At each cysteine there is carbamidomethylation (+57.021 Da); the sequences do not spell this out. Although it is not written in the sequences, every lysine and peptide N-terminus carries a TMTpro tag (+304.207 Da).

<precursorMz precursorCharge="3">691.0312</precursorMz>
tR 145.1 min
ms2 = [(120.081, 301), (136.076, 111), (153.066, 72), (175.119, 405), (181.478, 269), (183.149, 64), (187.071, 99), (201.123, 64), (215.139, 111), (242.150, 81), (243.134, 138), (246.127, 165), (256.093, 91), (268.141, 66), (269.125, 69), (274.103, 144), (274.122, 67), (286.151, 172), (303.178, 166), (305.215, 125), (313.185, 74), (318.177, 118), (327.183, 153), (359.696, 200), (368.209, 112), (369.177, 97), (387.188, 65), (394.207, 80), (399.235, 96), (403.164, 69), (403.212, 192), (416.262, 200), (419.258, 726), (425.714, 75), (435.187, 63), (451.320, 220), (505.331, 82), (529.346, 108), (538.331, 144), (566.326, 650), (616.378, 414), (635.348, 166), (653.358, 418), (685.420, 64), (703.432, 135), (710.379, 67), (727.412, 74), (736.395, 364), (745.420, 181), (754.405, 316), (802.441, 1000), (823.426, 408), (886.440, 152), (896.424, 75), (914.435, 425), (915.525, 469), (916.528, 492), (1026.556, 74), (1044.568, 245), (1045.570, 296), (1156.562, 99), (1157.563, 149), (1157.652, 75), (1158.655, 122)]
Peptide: NFSTCLELGESLLQR (99%)
Chemical formula: C83[13C]7H148N22[15N]2O29S
Backbone bonds with an ion: 14 of 14
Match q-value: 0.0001
Source protein: Spectrin beta chain, erythrocytic (Sptb, P15508)
Protein positions: 1949-1963
Taxon: Mus musculus
Fragment matches: 802.441 (y7); 419.258 (b1); 566.326 (b2); 916.528 (y8 13C); 915.525 (y8); 914.435 (b5); 653.358 (b3); 616.378 (y5); 175.119 (y1); 736.395 (b4-18); 754.405 (b4); 120.081 (imm F); 1045.570 (y9 13C); 1044.568 (y9); 416.262 (y3); 745.420 (y6); 286.151 (y2-17); 303.178 (y2); 635.348 (b3-18); 246.127 (int. CL-28); 886.440 (a5); 274.103 (int. GES); 538.331 (a2); 243.134 (int. LE); 305.215 (intact tag); 215.139 (int. LE-28); 529.346 (y4); 187.071 (int. GE); 1156.562 (b7); 399.235 (y3-17); 256.093 (int. GES-18); 242.150 (int. LQ); 896.424 (b5-18); 1157.652 (y10); 727.412 (y6-18); 1026.556 (y9-18); 403.164 (int. CLE); 274.122 (int. CL); 387.188 (int. LGES); 201.123 (int. SL)

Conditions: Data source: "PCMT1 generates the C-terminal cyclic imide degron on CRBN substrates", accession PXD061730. The study covers Homo sapiens and Mus musculus. Sample details: run type: fraction series; material: hippocampus; tmt channels: wild type and Crbn knockout mice (4 each); fraction: 14. The digest was prepared with trypsin. Mass spectrometer: Orbitrap Eclipse. Fragmentation method: HCD.